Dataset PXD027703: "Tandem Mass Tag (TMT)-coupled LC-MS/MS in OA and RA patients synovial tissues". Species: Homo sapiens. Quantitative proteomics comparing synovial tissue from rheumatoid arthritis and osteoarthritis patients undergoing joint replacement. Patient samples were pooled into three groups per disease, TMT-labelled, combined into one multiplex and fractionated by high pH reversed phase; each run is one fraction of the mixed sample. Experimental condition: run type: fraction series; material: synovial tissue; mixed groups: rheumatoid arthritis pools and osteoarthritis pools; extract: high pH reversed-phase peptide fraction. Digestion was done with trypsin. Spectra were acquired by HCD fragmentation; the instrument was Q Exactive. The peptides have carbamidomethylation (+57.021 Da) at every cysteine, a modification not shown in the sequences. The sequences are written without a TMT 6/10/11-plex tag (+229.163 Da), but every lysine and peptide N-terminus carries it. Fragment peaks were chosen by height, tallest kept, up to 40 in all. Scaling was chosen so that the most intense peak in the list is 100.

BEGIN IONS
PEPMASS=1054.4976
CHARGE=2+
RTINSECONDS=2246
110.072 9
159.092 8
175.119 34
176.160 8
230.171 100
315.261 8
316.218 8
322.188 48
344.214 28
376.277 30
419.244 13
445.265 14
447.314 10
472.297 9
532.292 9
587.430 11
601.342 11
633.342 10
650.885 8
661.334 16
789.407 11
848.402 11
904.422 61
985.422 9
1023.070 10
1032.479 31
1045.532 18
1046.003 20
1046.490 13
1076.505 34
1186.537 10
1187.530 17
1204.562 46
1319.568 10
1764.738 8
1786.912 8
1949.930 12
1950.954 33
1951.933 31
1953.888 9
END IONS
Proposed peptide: NTSEQDQPMGGWEMIR [0.99]
Modified residues: only the fixed ones
Elemental formula: C85[13C]4H139N24[15N]O30S2
Calculated mass: 2106.9666 Da
Error: +6.7 ppm
Share of listed intensity explained: 57%
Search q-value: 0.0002
Protein: Lamin-B1 (LMNB1, P20700)
Residues: 458-473
Fragment matches:
cleaved tag 230.171
b6 904.422
y10 1204.562
y1 175.119
y9 1076.505
b7 1032.479
b1 344.214
y10-NH3 1187.530
b4 661.334
b2 445.265
y3 419.244
y7 848.402
a4 633.342
y10-H2O 1186.537
b3 532.292
imm(W) 159.092
a1 316.218